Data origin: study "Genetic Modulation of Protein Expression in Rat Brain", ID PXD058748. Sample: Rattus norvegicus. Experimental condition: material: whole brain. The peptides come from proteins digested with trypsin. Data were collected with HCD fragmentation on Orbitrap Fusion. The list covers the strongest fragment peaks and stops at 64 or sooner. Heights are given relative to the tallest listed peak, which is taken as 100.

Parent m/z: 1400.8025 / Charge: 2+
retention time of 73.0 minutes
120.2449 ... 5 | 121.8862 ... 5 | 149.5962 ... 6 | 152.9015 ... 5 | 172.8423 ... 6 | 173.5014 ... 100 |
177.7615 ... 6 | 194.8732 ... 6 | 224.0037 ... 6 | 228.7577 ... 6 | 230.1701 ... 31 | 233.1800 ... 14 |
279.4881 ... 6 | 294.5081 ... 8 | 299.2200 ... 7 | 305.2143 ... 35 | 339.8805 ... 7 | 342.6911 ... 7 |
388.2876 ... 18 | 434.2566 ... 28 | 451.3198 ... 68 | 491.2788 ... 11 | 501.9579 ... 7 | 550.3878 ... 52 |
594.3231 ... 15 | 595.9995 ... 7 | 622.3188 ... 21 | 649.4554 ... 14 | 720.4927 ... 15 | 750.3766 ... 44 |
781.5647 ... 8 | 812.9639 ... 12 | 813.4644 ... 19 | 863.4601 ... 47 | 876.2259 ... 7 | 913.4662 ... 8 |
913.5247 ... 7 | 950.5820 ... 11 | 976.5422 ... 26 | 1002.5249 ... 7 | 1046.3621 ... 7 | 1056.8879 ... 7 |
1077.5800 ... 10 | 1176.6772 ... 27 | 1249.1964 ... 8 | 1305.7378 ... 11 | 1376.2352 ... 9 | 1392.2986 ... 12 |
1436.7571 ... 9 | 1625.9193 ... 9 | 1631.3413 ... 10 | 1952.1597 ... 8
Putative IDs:
  [TMTpro]-EGMQLISEK[TMTpro]PETEAVVK[TMTpro] (prob. 99%)
Elemental formula: C105[13C]21H213N23[15N]6O38S; Monoisotopic mass: 2799.5874 Da; Mass error: +1.1 ppm; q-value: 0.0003; Protein: Spectrin beta chain (Sptbn1, A6JQC5); Species: Rattus norvegicus; Order not fixed by the main ion series: S7-K9, P10-E11, T12-E13
Assigned peaks:
120.2449 ... 5 ? | 121.8862 ... 5 ? | 149.5962 ... 6 ? | 152.9015 ... 5 ? | 172.8423 ... 6 ? | 173.5014 ... 100 ? |
177.7615 ... 6 ? | 194.8732 ... 6 ? | 224.0037 ... 6 ? | 228.7577 ... 6 ? | 230.1701 ... 31 ? | 233.1800 ... 14 ? |
279.4881 ... 6 ? | 294.5081 ... 8 ? | 299.2200 ... 7 ? | 305.2143 ... 35 cleaved tag | 339.8805 ... 7 ? | 342.6911 ... 7 ? |
388.2876 ... 18 ? | 434.2566 ... 28 b1 | 451.3198 ... 68 y1 | 491.2788 ... 11 b2 | 501.9579 ... 7 ? | 550.3878 ... 52 y2 |
594.3231 ... 15 a3 | 595.9995 ... 7 ? | 622.3188 ... 21 b3 | 649.4554 ... 14 y3 | 720.4927 ... 15 y4 | 750.3766 ... 44 b4 |
781.5647 ... 8 ? | 812.9639 ... 12 b9++ | 813.4644 ... 19 b9++ isotope | 863.4601 ... 47 b5 | 876.2259 ... 7 ? | 913.4662 ... 8 ? |
913.5247 ... 7 ? | 950.5820 ... 11 y6 | 976.5422 ... 26 b6 | 1002.5249 ... 7 ? | 1046.3621 ... 7 ? | 1056.8879 ... 7 ? |
1077.5800 ... 10 ? | 1176.6772 ... 27 y8 | 1249.1964 ... 8 ? | 1305.7378 ... 11 ? | 1376.2352 ... 9 ? | 1392.2986 ... 12 precursor-NH3++ |
1436.7571 ... 9 ? | 1625.9193 ... 9 ? | 1631.3413 ... 10 ? | 1952.1597 ... 8 ?